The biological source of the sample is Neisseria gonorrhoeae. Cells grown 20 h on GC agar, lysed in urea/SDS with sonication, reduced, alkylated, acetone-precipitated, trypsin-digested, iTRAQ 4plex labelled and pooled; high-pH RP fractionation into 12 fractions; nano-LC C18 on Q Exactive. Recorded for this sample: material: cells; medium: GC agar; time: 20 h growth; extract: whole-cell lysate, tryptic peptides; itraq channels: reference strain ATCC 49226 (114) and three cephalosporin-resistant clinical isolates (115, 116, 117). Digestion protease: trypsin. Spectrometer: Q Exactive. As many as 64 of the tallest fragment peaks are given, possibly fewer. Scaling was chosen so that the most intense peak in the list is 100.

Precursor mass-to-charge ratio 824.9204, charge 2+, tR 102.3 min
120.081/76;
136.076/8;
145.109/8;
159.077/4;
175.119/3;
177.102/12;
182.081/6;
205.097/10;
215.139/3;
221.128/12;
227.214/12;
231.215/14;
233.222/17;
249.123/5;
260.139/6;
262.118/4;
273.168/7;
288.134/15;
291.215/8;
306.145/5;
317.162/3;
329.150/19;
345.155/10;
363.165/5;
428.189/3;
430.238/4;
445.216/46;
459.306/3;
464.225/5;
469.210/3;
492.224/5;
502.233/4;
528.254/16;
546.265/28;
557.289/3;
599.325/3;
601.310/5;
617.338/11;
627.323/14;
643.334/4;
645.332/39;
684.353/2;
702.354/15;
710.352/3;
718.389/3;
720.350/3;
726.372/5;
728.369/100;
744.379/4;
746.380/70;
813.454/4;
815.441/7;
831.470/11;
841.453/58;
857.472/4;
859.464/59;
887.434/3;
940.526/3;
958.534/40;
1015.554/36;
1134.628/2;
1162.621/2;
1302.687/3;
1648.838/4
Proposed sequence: (itraq4)-QGDTVTLVGFGTFY (confidence 0.99)
Matched intensity: 82%
Bonds covered: 11 of 13
Source protein: DNA-binding protein Hu (hupB, A0A1D3EDV5)
Neutral mass: 1647.826 Da
Order taken from the database: G2-D3, G11-T12
Annotation: imm F at 120.081 | imm Y at 136.076 | tag ion at 145.109 | internal-GT at 159.077 | internal-GF-CO at 177.102 | y1 at 182.081 | internal-GF at 205.097 | internal-TL at 215.139 | internal-TF-CO at 221.128 | internal-TF at 249.123 | internal-GFG at 262.118 | b1 at 273.168 | internal-FGT-H2O at 288.134 | internal-FGT at 306.145 | y2 at 329.150 | internal-GFGT at 363.165 | b3-NH3 at 428.189 | b3 at 445.216 | y4-H2O at 469.210 | b4-H2O at 528.254 | b4 at 546.265 | a5 at 617.338 | b5-H2O at 627.323 | b5 at 645.332 | a6 at 718.389 | b6-H2O at 728.369 | b6 at 746.380 | a7 at 831.470 | b7-H2O at 841.453 | b7 at 859.464 | b8-H2O at 940.526 | b8 at 958.534 | b9 at 1015.554 | a10 at 1134.628 | b10 at 1162.621 | b12-H2O at 1302.687 | p at 1648.838